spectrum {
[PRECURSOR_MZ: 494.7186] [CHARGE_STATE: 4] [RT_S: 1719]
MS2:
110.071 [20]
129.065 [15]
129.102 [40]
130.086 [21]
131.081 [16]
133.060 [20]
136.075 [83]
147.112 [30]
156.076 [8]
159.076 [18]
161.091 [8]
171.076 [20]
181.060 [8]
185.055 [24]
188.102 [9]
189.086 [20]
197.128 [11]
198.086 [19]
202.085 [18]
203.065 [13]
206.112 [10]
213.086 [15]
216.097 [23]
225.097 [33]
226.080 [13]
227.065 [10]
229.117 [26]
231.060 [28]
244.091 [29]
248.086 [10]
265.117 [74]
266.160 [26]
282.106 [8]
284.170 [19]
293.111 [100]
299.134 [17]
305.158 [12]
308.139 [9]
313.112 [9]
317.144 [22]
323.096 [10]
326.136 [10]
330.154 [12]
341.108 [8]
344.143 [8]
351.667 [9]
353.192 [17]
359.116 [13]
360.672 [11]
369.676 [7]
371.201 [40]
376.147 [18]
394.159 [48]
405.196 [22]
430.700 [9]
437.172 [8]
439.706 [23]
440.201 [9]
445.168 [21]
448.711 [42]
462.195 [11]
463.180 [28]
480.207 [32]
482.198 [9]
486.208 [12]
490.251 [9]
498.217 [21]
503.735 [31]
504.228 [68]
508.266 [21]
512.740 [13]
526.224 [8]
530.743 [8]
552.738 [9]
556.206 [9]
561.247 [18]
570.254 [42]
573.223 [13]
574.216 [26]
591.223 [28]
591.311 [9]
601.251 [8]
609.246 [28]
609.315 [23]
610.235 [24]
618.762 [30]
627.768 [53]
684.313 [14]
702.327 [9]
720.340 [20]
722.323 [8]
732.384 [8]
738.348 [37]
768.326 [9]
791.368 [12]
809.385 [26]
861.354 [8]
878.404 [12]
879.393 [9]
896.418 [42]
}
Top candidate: YETSQLDDQSAETHSHK
Match probability: 99%
Alternative assignments: none close
Modifications: none; From protein: Osteopontin (SPP1, P10451); Organism: Homo sapiens; Precursor neutral mass: 1974.845 Da
Labelled peaks: {"147.112": "y1", "284.170": "y2", "371.201": "y3", "305.158": "y5++", "738.348": "y6", "369.676": "y6++", "809.385": "y7", "405.196": "y7++", "896.418": "y8", "448.711": "y8++", "512.740": "y9++", "570.254": "y10++", "627.768": "y11++", "684.313": "y12++", "293.111": "b2", "394.159": "b3", "609.246": "b5", "129.102": "y1-H2O", "130.086": "y1-NH3", "266.160": "y2-H2O", "353.192": "y3-H2O", "490.251": "y4-H2O", "720.340": "y6-H2O", "360.672": "y6-H2O++", "791.368": "y7-H2O", "878.404": "y8-H2O", "879.393": "y8-NH3", "439.706": "y8-H2O++", "440.201": "y8-NH3++", "503.735": "y9-H2O++", "504.228": "y9-NH3++", "561.247": "y10-H2O++", "618.762": "y11-H2O++", "376.147": "b3-H2O", "463.180": "b4-H2O", "265.117": "a2", "131.081": "internal SA-CO", "159.076": "internal SA", "161.091": "internal TS-CO", "171.076": "internal TS-H2O", "188.102": "internal SQ-CO", "189.086": "internal TS", "198.086": "internal SQ-H2O", "203.065": "internal DD-CO", "216.097": "internal SQ", "225.097": "internal HS", "229.117": "internal LD", "231.060": "internal DD", "244.091": "internal DQ", "299.134": "internal TSQ-H2O", "317.144": "internal TSQ", "344.143": "internal LDD", "359.116": "internal DDQ", "110.071": "imm H", "136.075": "imm Y"}

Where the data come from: Source species: Homo sapiens. The spectra were recorded with HCD fragmentation.